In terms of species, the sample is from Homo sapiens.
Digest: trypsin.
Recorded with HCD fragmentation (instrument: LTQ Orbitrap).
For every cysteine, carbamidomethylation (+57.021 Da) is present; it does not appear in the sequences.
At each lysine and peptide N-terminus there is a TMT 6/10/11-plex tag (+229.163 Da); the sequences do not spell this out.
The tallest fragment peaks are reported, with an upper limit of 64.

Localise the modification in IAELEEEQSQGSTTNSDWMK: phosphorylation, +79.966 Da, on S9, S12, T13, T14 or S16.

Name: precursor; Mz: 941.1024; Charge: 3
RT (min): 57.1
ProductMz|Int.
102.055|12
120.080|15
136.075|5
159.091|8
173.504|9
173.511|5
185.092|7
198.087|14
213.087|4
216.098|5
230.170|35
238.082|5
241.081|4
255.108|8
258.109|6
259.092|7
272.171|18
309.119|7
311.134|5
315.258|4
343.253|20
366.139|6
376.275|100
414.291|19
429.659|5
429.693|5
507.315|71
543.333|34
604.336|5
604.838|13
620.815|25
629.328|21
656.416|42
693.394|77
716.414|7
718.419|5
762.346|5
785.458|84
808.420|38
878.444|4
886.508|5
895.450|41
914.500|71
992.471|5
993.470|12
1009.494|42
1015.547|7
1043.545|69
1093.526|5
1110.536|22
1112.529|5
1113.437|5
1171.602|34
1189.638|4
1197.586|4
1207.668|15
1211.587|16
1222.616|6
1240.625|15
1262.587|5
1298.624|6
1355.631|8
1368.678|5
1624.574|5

The site that agrees with y9 at 1298.624 and y10 at 1355.631 is S9 and not S12. Localization to S9 is in line with y8 at 1211.587, y9 at 1298.624 and y10 at 1355.631; localization to T13 is not. Looking at y7 at 1110.536, y8 at 1211.587 and y10 at 1355.631, the match is with S9, not with T14. The position is S9, as in IAELEEEQS[+79.9663]QGSTTNSDWMK.

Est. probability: 0.99
Explained peaks: 376.275: y1, 507.315: y2, 693.394: y3, 808.420: y4, 895.450: y5, 1009.494: y6, 1110.536: y7, 1211.587: y8, 1298.624: y9, 1355.631: y10, 343.253: b1, 414.291: b2, 543.333: b3, 656.416: b4, 785.458: b5, 914.500: b6, 1043.545: b7, 1171.602: b8, 992.471: y6-NH3, 1240.625: b9-H3PO4, 1368.678: b10-H3PO4, 315.258: a1, 886.508: a6, 1015.547: a7, 198.087: internal TN-H2O, 216.098: internal TN, 241.081: internal EE-H2O, 258.109: internal EQ, 259.092: internal EE, 102.055: imm(E), 159.091: imm(W), 230.170: tag ion